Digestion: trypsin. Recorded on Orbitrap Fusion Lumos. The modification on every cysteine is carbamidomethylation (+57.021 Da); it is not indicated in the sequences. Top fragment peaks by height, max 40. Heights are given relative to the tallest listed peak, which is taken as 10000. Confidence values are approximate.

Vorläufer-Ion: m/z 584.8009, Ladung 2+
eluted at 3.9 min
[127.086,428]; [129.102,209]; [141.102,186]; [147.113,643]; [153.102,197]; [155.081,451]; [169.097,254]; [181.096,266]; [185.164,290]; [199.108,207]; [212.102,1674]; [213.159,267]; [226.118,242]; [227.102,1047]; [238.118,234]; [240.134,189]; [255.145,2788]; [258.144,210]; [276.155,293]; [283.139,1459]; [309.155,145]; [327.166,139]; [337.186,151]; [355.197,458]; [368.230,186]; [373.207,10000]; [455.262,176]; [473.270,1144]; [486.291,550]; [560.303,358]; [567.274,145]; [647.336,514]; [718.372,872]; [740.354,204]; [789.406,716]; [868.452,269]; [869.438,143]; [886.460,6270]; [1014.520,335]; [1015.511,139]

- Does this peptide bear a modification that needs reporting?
  No, there is none to report.

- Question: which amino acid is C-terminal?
  Lysine (K)

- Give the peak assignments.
  147.113 → y1 +K
473.270 → y4 +PTQ
560.303 → y5 +S
647.336 → y6 +S
718.372 → y7 +A
789.406 → y8 +A
886.460 → y9 +P
1014.520 → y11 +GA
155.081 → b2 +GP
212.102 → b3 +G
283.139 → b4 +A
129.102 → y1-H2O
258.144 → y2-NH3
455.262 → y4-H2O
868.452 → y9-H2O
869.438 → y9-NH3
127.086 → a2
255.145 → a4
141.102 → internal AP-CO
169.097 → internal AP
181.096 → internal PT-H2O
199.108 → internal PT
226.118 → internal PGA
240.134 → internal APA
309.155 → internal PTQ-H2O
327.166 → internal PTQ

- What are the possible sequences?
  GPGAPAASSPTQK (confidence 99%)

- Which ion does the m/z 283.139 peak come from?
  m/z 283.139 corresponds to b4, i.e. the first 4 residues (GPGA), charge 1+.

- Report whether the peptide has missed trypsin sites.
  None present.

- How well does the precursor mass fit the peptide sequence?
  Since the calculated m/z is 584.8015, the error works out to -1.0 ppm.